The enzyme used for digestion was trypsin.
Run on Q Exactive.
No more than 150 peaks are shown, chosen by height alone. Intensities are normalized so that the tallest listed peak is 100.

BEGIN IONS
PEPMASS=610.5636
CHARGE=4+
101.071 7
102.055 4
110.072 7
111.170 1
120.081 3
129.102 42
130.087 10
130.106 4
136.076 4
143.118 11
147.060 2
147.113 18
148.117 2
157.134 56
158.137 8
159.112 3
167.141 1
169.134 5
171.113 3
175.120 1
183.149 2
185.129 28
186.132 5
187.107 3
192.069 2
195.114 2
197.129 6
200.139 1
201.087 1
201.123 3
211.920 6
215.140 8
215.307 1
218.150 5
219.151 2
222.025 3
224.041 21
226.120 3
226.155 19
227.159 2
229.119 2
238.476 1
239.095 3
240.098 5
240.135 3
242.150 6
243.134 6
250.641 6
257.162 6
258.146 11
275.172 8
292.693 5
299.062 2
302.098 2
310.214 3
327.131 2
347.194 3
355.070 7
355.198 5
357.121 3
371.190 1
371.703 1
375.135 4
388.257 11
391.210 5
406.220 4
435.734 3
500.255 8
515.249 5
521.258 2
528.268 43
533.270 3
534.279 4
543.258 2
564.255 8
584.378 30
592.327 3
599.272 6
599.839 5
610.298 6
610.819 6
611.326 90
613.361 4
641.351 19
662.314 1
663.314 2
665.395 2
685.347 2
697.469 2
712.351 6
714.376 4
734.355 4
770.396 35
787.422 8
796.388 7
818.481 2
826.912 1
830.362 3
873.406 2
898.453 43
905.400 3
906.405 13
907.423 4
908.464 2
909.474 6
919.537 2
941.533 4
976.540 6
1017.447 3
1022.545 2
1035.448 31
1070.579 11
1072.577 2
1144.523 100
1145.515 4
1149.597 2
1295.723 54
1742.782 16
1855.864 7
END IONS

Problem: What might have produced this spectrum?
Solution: RYAHLEQMDPKEEDIPVLQK - 99%

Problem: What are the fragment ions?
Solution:
101.071  imm. Q
102.055  imm. E
110.072  imm. H
129.102  y1-H2O
130.087  y1-NH3
130.106  y1-H2O M+1
136.076  imm. Y
147.113  y1
148.117  y1 M+1
169.134  int. PV-CO
197.129  int. PV
201.123  int. DI-CO
215.140  int. LE-CO
226.155  int. PK
227.159  int. PK M+1
229.119  int. DI
242.150  int. LQ
243.134  int. LE
257.162  y2-H2O
258.146  y2-NH3
275.172  y2
292.693  y5^2+
310.214  int. IPV
355.198  int. PKE
371.190  int. LEQ
375.135  int. QMD
388.257  y3
391.210  b3
515.249  b8^2+
528.268  b4
543.258  b13^3+
564.255  b9-NH3^2+
584.378  y5
599.272  int. PKEED
599.839  y10^2+
613.361  a5
641.351  b5
697.469  y6
712.351  int. PKEEDI
770.396  b6
826.912  y14-NH3^2+
898.453  b7
941.533  y8
1070.579  y9
1144.523  b9
1295.723  y11
1742.782  b14
1855.864  b15

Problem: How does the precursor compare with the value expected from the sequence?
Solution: Calc. m/z 610.5639, error -0.5 ppm.

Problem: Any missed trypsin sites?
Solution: Yes, 2: after R1 and K11.